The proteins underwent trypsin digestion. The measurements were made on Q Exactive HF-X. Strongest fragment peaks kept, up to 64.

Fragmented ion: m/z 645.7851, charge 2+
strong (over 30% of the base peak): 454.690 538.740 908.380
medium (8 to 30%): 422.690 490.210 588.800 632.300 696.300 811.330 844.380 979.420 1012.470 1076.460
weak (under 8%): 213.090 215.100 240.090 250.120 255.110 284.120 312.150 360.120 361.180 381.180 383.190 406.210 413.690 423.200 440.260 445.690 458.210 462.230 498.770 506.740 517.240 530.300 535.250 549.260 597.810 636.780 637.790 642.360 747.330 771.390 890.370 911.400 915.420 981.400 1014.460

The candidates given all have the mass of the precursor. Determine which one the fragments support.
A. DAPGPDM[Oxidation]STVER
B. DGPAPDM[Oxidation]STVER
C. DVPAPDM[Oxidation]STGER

C - DVPAPDM[Oxidation]STGER. The b and y ion matches total 1 for A, 0 for B and 14 for C.

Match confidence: 99%
Marked peaks: 215.10: b2; 312.15: b3; 360.12: internal-PDM[Oxidation]; 361.18: y3; 383.19: b4; 422.69: y8-CH4SO^2; 445.69: y8-H2O^2; 454.69: y8^2; 458.21: y9-CH4SO^2; 462.23: y4; 490.21: y9^2; 506.74: y10-CH4SO^2; 538.74: y10^2; 549.26: y5; 632.30: y6-CH4SO; 636.78: prec-H2O^2; 696.30: y6; 811.33: y7; 844.38: y8-CH4SO; 890.37: y8-H2O; 908.38: y8; 979.42: y9; 1012.47: y10-CH4SO; 1076.46: y10